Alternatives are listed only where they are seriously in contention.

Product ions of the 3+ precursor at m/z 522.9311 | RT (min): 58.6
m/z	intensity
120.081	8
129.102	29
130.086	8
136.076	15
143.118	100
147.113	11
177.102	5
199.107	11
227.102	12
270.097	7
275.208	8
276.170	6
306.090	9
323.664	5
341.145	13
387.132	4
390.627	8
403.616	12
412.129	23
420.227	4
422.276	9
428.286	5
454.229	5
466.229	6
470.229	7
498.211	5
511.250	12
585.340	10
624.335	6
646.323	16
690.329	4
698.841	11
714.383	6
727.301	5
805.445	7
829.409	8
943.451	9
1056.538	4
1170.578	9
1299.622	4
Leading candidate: (cam)-LPENLNDEYFKK, probability 0.90
Modifications: carbamidomethylation on the N-terminus | Formula: C71H107N17O23 | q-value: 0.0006 | Protein match: Large ribosomal subunit protein eL6 (LOC113503104, A0A7E5WJ27) | Species: Trichoplusia ni | Measured neutral mass: 1565.771 Da | Stretches of unproven order: none
Fragment annotation: imm(F) at 120.08, y1-18 at 129.10, y1-17 at 130.09, imm(Y) at 136.08, a1 at 143.12, y1 at 147.11, int. PE-28 at 199.11, int. PE at 227.10, y2 at 275.21, int. FK at 276.17, int. PEN at 341.15, y3 at 422.28, int. PENL at 454.23, y11^3 at 466.23, b4 at 511.25, y4 at 585.34, b5 at 624.34, y11-17^2 at 690.33, y11^2 at 698.84, y5 at 714.38, y6 at 829.41, y7 at 943.45, y8 at 1056.54, y9 at 1170.58, y10 at 1299.62

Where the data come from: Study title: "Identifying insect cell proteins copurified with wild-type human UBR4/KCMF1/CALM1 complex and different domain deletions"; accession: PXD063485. Sample: Trichoplusia ni. Conditions of this sample: strain: High Five cells; material: purified recombinant human UBR4/KCMF1/CALM1 complex with copurified insect proteins; extract: HisTrap affinity and size-exclusion purification. Digest: trypsin. The fragmentation method was HCD, and the measurements were made on Orbitrap Exploris 480.